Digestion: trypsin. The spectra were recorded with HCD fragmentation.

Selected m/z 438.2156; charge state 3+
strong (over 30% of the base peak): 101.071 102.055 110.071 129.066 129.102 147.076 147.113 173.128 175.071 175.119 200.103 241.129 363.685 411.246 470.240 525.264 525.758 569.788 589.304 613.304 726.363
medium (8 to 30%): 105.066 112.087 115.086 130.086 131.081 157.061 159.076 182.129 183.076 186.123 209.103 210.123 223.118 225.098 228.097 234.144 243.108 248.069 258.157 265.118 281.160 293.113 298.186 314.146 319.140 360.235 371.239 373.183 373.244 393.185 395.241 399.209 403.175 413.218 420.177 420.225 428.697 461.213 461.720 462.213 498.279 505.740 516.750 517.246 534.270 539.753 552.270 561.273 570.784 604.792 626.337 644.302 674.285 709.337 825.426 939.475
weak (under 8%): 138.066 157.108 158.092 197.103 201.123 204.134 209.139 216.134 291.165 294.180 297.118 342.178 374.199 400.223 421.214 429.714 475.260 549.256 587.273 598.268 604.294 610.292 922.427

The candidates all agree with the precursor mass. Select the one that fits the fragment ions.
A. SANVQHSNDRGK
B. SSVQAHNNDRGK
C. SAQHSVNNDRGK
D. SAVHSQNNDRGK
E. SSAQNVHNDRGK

The peptide is SSAQNVHNDRGK (E). Count the b and y ions that match: 7 for A, 9 for B, 8 for C, 8 for D and 16 for E.

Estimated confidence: 99%
Marked peaks: 147.113 = y1, 204.134 = y2, 360.235 = y3, 475.260 = y4, 589.304 = y5, 726.363 = y6, 363.685 = y6^2+, 825.426 = y7, 413.218 = y7^2+, 939.475 = y8, 470.240 = y8^2+, 534.270 = y9^2+, 569.788 = y10^2+, 613.304 = y11^2+, 175.071 = b2, 587.273 = b6, 129.102 = y1-H2O, 130.086 = y1-NH3, 186.123 = y2-H2O, 709.337 = y6-NH3, 525.264 = y9-H2O^2+, 525.758 = y9-NH3^2+, 561.273 = y10-NH3^2+, 604.294 = y11-H2O^2+, 604.792 = y11-NH3^2+, 157.061 = b2-H2O, 228.097 = b3-H2O, 147.076 = a2, 131.081 = int(SA-CO), 159.076 = int(SA), 200.103 = int(AQ), 243.108 = int(QN), 314.146 = int(AQN), 342.178 = int(QNV), 101.071 = immonium Q, 110.071 = immonium H, 112.087 = immonium R-NH3